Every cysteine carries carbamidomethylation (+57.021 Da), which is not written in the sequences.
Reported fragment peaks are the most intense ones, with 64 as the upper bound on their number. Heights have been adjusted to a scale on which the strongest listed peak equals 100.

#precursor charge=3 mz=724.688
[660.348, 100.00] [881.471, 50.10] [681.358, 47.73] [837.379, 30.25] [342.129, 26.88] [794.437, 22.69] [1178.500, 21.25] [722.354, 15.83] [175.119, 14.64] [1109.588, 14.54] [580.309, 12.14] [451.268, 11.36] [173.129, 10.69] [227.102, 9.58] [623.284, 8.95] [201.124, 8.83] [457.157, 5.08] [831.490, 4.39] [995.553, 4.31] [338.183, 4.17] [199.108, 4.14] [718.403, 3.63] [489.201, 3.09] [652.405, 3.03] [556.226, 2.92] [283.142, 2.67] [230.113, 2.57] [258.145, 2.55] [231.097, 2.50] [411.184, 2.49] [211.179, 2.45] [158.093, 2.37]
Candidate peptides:
  KEYAMVDPEDISITELYR: very high, 99%
Modifications: none; Formula: C96H150N22O33S; Calculated monoisotopic mass: 2171.0456 Da; Cleavages seen: 13 of 17; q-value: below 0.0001
What each peak is: y7 881.471 | y5 681.358 | b7 837.379 | int(DPE) 342.129 | y6 794.437 | b10 1178.500 | b6 722.354 | y1 175.119 | y9 1109.588 | y4 580.309 | y3 451.268 | int(IS-CO) 173.129 | int(PE) 227.102 | b5 623.284 | int(IS) 201.124 | int(DPED) 457.157 | y2 338.183 | int(PE-CO) 199.108 | b2 258.145 | int(TE) 231.097 | y1-NH3 158.093

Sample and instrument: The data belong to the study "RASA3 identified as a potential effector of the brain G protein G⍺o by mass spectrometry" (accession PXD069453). The sample derives from Mus musculus. Protein digestion was performed with trypsin. Measured on Q Exactive Plus.